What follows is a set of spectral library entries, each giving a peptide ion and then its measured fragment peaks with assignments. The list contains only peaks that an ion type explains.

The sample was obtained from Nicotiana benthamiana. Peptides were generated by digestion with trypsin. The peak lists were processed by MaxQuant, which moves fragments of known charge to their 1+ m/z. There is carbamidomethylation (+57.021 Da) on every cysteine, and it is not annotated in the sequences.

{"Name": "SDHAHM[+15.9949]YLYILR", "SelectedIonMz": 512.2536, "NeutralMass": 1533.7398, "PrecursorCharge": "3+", "m_z": [110.072, 136.076, 158.093, 175.071, 175.119, 181.108, 203.066, 209.103, 249.160, 271.175, 277.155, 288.203, 322.114, 340.125, 401.287, 411.162, 520.226, 530.211, 548.221, 564.351, 631.258, 677.435, 695.256, 794.322, 830.324, 840.498, 858.320, 907.408, 923.535, 971.404], "intensity": [18.4, 65.0, 2.7, 4.0, 27.6, 2.5, 3.9, 7.6, 9.0, 8.1, 8.4, 12.8, 2.7, 5.2, 26.4, 8.0, 10.1, 3.0, 25.7, 100.0, 7.4, 35.6, 26.7, 8.6, 16.0, 23.6, 20.5, 3.4, 7.6, 3.9], "annotation": ["imm H", "imm Y", "y1-NH3", "a2", "y1", "int HA-CO", "b2", "int HA", "int YL-CO", "y2-NH3", "int YL", "y2", "b3-H2O", "b3", "y3", "b4", "a5", "b5-H2O", "b5", "y4", "b6-CH4SO", "y5", "b6", "b7-CH4SO", "a7", "y6", "b7", "b8-CH4SO", "y7-CH4SO", "b8"]}
Probability: 99%

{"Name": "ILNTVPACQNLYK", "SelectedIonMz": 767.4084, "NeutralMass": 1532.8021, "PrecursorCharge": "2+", "m_z": [129.102, 136.076, 147.113, 188.103, 198.087, 199.180, 201.123, 216.098, 227.175, 228.134, 297.155, 310.176, 311.171, 315.166, 329.128, 329.182, 341.218, 414.270, 424.255, 428.250, 442.266, 457.186, 513.339, 523.324, 537.303, 541.334, 571.229, 684.314, 825.392, 896.429, 976.458, 993.482, 1092.551, 1193.597, 1307.641], "intensity": [2.4, 2.4, 2.0, 1.8, 6.8, 9.1, 1.6, 7.1, 9.2, 3.0, 5.9, 1.7, 8.6, 4.2, 1.7, 4.9, 5.0, 1.2, 14.4, 6.9, 6.8, 2.0, 2.7, 7.6, 2.2, 2.5, 3.2, 7.2, 3.7, 1.8, 4.3, 100.0, 5.4, 3.0, 3.7], "annotation": ["y1-H2O", "imm Y", "y1", "int NT-CO", "int NT-H2O", "a2", "int TV", "int NT", "b2", "int LN", "int NTV-H2O", "y2", "int LNT-H2O", "int NTV", "int PAC", "int LNT", "b3", "a4", "b4-H2O", "int LNTV", "b4", "int PACQ", "a5", "b5-H2O", "y4", "b5", "int PACQN", "int PACQNL", "y6", "y7", "y8-NH3", "y8", "y9", "y10", "y11"]}
Probability: 99%

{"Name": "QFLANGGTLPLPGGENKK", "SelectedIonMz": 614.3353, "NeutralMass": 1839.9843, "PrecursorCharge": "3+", "m_z": [101.071, 120.081, 129.102, 130.086, 147.113, 157.134, 183.149, 185.128, 211.144, 216.098, 248.139, 276.134, 341.145, 372.192, 389.218, 389.251, 443.228, 455.190, 575.314, 583.284, 632.336, 711.378, 729.389, 771.379, 772.364, 789.390, 842.473, 884.463, 902.474, 939.526, 1052.609, 1094.599, 1452.778], "intensity": [2.5, 5.6, 5.3, 2.4, 3.7, 3.6, 15.3, 3.1, 9.1, 1.7, 5.3, 3.3, 1.8, 10.1, 3.6, 2.0, 2.5, 1.8, 1.6, 9.3, 7.7, 2.7, 100.0, 12.4, 1.6, 4.6, 3.0, 12.2, 3.1, 54.0, 1.9, 1.9, 2.6], "annotation": ["a1", "imm F", "y1-H2O", "y1-NH3", "y1", "int LA-CO", "int LP-CO", "int LA", "int LP", "int GGT", "a2", "b2", "int PGGE", "b3-NH3", "b3", "y3", "b4-NH3", "int PGGEN", "y5", "int PGGENK", "y6", "y7-H2O", "y7", "b8-H2O", "b8-NH3", "b8", "y8", "b9-H2O", "b9", "y9", "y10", "b11-H2O", "y15"]}
Probability: 99%